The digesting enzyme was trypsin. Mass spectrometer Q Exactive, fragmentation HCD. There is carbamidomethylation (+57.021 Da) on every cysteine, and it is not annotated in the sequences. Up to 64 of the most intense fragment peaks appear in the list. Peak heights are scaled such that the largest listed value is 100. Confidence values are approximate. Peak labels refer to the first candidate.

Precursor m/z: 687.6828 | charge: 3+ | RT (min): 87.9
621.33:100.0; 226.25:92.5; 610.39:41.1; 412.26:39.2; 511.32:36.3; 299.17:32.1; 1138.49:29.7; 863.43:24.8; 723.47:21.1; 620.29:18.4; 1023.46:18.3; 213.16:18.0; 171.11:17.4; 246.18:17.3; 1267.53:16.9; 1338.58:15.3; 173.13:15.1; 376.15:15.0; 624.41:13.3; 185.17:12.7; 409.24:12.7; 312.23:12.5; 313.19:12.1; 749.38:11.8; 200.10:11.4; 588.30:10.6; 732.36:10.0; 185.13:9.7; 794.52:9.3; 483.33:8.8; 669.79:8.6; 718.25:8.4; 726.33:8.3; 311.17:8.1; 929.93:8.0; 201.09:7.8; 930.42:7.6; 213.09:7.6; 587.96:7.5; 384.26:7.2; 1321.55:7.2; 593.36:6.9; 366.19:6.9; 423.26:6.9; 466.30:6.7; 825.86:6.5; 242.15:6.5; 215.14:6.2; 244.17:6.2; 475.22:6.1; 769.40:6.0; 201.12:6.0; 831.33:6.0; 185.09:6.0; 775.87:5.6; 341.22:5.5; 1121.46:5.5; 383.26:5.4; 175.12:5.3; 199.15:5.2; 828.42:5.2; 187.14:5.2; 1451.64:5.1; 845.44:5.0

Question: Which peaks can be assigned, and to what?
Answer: y2 (246.18); y3 (409.24); y5 (621.33); y5^2+ (311.17); y6 (749.38); y7 (863.43); y8 (1023.46); y9 (1138.49); y10 (1267.53); y11 (1338.58); y11^2+ (669.79); y12 (1451.64); y12^2+ (726.33); y13^2+ (775.87); y15^3+ (588.30); b2 (171.11); b3 (299.17); b4 (412.26); b5 (511.32); b6 (610.39); b7 (723.47); b8 (794.52); y6-NH3 (732.36); y6-H2O^2+ (366.19); y9-NH3 (1121.46); y11-NH3 (1321.55); b6-NH3 (593.36); a4 (384.26); a5 (483.33); internal PD-CO (185.09); internal LA (185.13); internal LV-CO (185.17); internal VV (199.15); internal AQ (200.10); internal AE (201.09); internal PD (213.09); internal LV (213.16); internal QL (242.15); internal LVV (312.23); internal AQL (313.19); internal QLV (341.22); internal PDY (376.15); internal VVLA (383.26); internal PDYV (475.22)

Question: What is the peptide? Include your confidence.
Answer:
1) VAQLVVLAEDCNQPDYVK [99%]